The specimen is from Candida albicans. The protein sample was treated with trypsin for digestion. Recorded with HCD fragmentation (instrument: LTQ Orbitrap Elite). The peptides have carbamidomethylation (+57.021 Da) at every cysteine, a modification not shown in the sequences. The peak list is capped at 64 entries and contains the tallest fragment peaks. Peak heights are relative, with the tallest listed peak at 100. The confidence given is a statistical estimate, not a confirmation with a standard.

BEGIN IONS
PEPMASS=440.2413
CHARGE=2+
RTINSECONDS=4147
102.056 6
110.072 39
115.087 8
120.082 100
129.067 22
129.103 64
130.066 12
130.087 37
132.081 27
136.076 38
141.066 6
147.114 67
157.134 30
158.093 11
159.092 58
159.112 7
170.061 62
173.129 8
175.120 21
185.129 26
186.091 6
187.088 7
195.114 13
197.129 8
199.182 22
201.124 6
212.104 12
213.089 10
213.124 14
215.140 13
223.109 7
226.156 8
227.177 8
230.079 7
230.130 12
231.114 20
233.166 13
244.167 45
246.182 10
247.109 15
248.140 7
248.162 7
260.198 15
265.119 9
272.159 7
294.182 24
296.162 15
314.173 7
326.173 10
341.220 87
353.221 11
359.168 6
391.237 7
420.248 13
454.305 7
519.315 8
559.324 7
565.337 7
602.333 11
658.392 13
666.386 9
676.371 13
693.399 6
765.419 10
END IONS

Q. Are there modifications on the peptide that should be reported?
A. Negative.

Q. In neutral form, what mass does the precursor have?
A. The m/z less the proton mass (1.00728), all multiplied by 2, is 878.468 Da.

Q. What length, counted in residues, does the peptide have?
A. It has 7 residues.

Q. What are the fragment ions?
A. {"147.114": "y1", "294.182": "y2", "565.337": "y5", "693.399": "y6", "129.103": "y1-H2O", "130.087": "y1-NH3", "676.371": "y6-NH3", "272.159": "int SAI", "120.082": "imm(F)", "159.092": "imm(W)"}

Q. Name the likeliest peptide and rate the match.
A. WQSAIFK (confidence 95%)